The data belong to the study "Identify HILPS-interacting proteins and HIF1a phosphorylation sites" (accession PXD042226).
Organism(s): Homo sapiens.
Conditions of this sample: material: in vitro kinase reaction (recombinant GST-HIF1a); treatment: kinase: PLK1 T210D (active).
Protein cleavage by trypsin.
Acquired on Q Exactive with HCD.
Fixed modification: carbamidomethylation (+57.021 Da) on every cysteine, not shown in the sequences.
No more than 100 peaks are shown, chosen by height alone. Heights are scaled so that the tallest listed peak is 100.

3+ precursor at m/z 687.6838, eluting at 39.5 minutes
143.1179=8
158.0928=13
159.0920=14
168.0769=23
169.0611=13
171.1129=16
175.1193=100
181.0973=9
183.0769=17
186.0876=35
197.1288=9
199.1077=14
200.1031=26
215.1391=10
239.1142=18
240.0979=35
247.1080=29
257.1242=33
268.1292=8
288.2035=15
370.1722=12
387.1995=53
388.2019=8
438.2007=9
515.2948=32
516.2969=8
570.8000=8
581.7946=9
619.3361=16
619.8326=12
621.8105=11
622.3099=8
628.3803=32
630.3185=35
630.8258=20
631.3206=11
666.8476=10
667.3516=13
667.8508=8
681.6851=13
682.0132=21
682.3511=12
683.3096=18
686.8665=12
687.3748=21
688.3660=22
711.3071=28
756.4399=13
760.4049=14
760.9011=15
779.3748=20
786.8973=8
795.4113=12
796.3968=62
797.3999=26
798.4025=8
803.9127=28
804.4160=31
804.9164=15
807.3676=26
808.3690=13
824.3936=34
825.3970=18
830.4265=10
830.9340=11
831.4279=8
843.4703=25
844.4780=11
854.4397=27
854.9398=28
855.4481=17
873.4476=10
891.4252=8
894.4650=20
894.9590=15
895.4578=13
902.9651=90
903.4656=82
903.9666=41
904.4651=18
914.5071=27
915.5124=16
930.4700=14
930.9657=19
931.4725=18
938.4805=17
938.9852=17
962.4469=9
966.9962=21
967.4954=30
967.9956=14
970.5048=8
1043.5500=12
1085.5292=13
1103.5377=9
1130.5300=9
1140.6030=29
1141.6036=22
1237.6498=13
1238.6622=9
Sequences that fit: unknown
Observed mass: 2060.030 Da